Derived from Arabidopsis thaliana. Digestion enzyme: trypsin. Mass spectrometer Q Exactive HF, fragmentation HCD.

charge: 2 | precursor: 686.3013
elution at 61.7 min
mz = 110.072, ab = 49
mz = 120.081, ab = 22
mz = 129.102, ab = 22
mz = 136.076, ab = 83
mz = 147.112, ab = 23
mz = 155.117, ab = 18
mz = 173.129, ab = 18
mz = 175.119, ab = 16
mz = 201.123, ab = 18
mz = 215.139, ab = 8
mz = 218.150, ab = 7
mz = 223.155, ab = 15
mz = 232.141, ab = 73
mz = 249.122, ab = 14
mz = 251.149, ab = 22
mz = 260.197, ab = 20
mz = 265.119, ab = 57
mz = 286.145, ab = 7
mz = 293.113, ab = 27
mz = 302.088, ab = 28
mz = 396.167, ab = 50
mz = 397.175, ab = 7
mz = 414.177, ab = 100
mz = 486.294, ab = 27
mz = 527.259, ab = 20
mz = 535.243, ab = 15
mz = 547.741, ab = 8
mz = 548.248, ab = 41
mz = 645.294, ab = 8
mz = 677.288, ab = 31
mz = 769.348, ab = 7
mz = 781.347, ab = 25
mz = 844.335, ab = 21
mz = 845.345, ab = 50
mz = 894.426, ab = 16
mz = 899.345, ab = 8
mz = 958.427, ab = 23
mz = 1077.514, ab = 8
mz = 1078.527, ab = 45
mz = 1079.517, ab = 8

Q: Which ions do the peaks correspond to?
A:
ion	m/z
immonium H	110.072
immonium F	120.081
immonium Y	136.076
y1	175.119
internal-HI-CO	223.155
y2	232.141
a2	249.122
internal-HI	251.149
b3-H2O	396.167
b3	414.177
b4	527.259
y5	535.243
y9(2+)	548.248
y7-CH4SO	781.347
y7	845.345
y8-CH4SO	894.426
y8	958.427

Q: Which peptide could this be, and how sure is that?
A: EFHIYM(+15.99)TSDGR (very high)